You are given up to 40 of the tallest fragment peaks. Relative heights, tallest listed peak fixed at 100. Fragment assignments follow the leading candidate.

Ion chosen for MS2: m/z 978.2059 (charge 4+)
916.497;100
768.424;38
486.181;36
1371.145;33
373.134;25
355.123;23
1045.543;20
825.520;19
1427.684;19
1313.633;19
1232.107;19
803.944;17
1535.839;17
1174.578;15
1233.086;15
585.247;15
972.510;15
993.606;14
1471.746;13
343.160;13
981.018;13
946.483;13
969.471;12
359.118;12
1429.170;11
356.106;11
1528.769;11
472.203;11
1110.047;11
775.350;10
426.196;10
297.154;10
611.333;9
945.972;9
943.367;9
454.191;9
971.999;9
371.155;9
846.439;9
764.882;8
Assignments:
y7: 825.520
y9 +PA: 993.606
y14: 1535.839
y14++: 768.424
y15++ +A: 803.944
y17++ +PQ: 916.497
y17+++: 611.333
y18++ +E: 981.018
y19++ +E: 1045.543
y20++ +E: 1110.047
y21++ +E: 1174.578
y22++ +D: 1232.107
y23++ +Y: 1313.633
y24++ +D: 1371.145
y25++ +L: 1427.684
b3 +[Acetyl]-AEQ: 371.155
b4 +D: 486.181
b5 +V: 585.247
b8 +END: 943.367
y18-H2O++: 971.999
y18-NH3++: 972.510
a3: 343.160
internal PQA: 297.154
internal EQD-H2O: 355.123
internal END: 359.118
internal EQD: 373.134
internal EPQA: 426.196
internal EQDV: 472.203
Proposed peptide: [Acetyl]-AEQDVENDLLDYDEEEEPQAPQESTPAPPKKDIK 99%
PTMs: acetylation on the N-terminus; Error: -0.5 ppm; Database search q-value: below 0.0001; Protein match: ATP-dependent RNA helicase DDX39A (DDX39A, O00148); Species: Homo sapiens

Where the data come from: Organisms in this study: Homo sapiens and Mus musculus. Proteins were proteolysed with trypsin. The instrument used was Q Exactive.